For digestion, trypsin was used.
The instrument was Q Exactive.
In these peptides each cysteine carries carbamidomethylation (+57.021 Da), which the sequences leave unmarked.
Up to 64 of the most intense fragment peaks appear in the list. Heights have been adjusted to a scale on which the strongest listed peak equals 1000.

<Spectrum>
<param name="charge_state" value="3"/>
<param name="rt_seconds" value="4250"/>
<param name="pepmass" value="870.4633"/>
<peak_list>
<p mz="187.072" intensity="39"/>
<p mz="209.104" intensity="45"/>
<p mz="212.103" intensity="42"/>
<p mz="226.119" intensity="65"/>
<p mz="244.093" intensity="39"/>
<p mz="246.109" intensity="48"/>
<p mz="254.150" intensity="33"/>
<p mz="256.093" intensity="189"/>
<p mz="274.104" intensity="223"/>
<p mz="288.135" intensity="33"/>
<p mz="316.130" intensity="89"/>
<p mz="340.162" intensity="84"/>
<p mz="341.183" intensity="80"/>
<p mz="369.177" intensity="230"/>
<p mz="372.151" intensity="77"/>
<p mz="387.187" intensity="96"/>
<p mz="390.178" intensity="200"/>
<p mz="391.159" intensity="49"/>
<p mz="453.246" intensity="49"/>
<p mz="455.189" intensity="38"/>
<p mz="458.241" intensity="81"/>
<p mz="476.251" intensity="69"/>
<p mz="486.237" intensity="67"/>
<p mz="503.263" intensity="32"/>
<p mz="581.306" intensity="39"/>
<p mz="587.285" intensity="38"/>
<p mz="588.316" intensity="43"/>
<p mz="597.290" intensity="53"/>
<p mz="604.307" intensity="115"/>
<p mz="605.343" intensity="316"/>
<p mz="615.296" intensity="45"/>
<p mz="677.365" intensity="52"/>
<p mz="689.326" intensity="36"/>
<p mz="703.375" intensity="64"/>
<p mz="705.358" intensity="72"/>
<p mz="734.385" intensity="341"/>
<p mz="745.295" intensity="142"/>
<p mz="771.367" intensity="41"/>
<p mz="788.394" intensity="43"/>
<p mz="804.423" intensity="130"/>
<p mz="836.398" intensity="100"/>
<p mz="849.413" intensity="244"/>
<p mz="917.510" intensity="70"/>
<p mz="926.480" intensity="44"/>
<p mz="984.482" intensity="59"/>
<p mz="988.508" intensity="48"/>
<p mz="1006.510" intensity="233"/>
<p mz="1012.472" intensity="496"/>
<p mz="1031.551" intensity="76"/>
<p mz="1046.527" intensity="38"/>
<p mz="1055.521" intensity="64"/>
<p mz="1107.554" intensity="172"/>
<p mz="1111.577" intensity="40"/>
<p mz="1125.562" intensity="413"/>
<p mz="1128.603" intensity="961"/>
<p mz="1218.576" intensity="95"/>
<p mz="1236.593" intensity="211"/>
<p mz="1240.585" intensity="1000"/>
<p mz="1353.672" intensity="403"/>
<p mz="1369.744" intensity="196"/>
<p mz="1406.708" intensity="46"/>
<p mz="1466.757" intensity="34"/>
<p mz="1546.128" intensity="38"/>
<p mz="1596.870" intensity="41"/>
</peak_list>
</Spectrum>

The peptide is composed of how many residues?
A total of 24 residues.

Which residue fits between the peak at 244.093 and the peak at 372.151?
Spacing 128.058 -> glutamine (Q), residue mass 128.059.

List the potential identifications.
1. NEQIGFVPQNLGALPNLTVSENVR, probability 98%

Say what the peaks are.
604.307 = y5 | 703.375 = y6 | 804.423 = y7 | 917.510 = y8 | 1031.551 = y9 | 1128.603 = y10 | 1369.744 = y13 | 1596.870 = y15 | 244.093 = b2 | 372.151 = b3 | 689.326 = b6 | 788.394 = b7 | 587.285 = y5-NH3 | 1111.577 = y10-NH3 | 771.367 = b7-NH3 | 340.162 = int PQN | 453.246 = int PQNL | 581.306 = int PQNLGA

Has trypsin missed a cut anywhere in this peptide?
Missed sites: 0.

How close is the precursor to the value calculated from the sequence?
Against the calculated m/z of 870.4609, the error is +2.7 ppm.

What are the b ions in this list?
b2, b3, b6 and b7.

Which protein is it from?
ABC transporter, ATP-binding protein (TPHV1_40115, A0A0B7GYC8, Treponema phagedenis), residues 83 to 106 (other genes whose proteins hold it: 1).